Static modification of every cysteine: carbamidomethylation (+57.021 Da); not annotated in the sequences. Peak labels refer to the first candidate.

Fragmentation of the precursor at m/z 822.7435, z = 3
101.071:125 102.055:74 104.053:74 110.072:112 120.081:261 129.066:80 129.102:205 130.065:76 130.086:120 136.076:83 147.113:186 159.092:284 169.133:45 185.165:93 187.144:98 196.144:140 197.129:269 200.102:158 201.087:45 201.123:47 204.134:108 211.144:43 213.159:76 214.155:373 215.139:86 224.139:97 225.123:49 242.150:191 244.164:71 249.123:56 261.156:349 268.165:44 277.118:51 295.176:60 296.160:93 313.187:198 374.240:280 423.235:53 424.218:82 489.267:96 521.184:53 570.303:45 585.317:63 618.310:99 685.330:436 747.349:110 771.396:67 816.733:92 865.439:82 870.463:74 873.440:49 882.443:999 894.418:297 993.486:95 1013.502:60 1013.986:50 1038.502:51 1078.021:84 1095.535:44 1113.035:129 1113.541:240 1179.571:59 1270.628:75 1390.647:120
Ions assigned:
ion	m/z
y1	147.113
y2	204.134
y3	261.156
y4	374.240
y5	489.267
y6	618.310
y7	747.349
y8	894.418
y9	993.486
y10	1179.571
y15^2	882.443
y19^2	1113.035
b2	242.150
b3	313.187
y1-H2O	129.102
y1-NH3	130.086
y15-H2O^2	873.440
b2-H2O	224.139
b2-NH3	225.123
b3-H2O	295.176
b3-NH3	296.160
b4-H2O	423.235
b4-NH3	424.218
b5-H2O	570.303
b6-H2O	685.330
b11-NH3	1270.628
a1	101.071
a2	214.155
prec-H2O^3	816.733
AQ internal	200.102
VT internal	201.123
FE-CO internal	249.123
FE internal	277.118
FEED internal	521.184
PRVTM internal	585.317
PRVTMW internal	771.396
imm(E)	102.055
imm(M)	104.053
imm(F)	120.081
imm(W)	159.092
y19^2 M+1	1113.541
Candidate peptides: {"QLAQFDPRVTMWVFEEDIGGK": 0.99}
Mods: none; Formula: C112H168N28O33S; Explained intensity: 77%; Source protein: Glycerol-3-phosphate dehydrogenase [NAD(+)], cytoplasmic (GPD1, P21695); Residues: 28-48; Taxon: Homo sapiens; Measured neutral mass: 2465.209 Da

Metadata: The analysed material came from Homo sapiens. Conditions of this sample: method: Q Exactive, LC-MS/MS. The fragments were produced by HCD.